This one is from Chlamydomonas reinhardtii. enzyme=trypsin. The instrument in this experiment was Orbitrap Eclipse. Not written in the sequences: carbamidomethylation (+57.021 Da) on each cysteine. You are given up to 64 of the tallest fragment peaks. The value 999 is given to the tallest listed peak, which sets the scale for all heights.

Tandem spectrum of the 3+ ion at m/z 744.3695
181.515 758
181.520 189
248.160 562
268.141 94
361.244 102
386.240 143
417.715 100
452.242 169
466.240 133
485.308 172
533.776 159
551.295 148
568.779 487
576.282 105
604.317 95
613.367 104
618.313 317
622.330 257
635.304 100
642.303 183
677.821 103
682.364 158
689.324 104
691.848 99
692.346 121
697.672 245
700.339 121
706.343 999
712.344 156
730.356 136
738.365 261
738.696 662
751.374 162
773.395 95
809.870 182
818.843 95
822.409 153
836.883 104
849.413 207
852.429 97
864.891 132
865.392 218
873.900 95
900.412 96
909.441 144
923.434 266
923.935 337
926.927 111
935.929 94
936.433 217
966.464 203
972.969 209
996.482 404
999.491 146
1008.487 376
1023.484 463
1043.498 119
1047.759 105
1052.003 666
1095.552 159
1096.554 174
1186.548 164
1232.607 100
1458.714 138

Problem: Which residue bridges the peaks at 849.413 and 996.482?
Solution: The step is 147.069; phenylalanine (F) has residue mass 147.068 and matches it.

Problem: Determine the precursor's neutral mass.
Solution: By the relation M = (m/z − 1.00728) × 3, M is 2230.087 Da.

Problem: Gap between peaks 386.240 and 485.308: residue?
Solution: Observed difference: 99.068. Matching residue: valine (V). Residue mass: 99.068.

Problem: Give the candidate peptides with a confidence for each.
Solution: KSAVVQCPEHVFCEQAITK
Match confidence: high, 99%

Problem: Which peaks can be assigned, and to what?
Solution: {"248.160": "y2", "361.244": "y3", "386.240": "b4", "485.308": "b5", "568.779": "b10(2+)", "613.367": "b6", "618.313": "b11(2+)", "691.848": "b12(2+)", "692.346": "b12(2+) 13C", "738.365": "precursor-H2O(3+)", "738.696": "precursor-NH3(3+)", "773.395": "b7", "809.870": "y13(2+)", "849.413": "y7", "864.891": "y14-H2O(2+)", "865.392": "y14-NH3(2+)", "873.900": "y14(2+)", "900.412": "b15(2+)", "923.434": "y15(2+)", "923.935": "y15(2+) 13C", "926.927": "b16-H2O(2+)", "935.929": "b16(2+)", "972.969": "y16(2+)", "996.482": "y8", "999.491": "b9", "1008.487": "y17(2+)", "1043.498": "y18-NH3(2+)", "1052.003": "y18(2+)", "1095.552": "y9", "1096.554": "y9 13C", "1232.607": "y10", "1458.714": "y12"}

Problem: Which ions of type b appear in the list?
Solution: b4, b5, b6, b7, b9, b10, b11, b12, b15 and b16.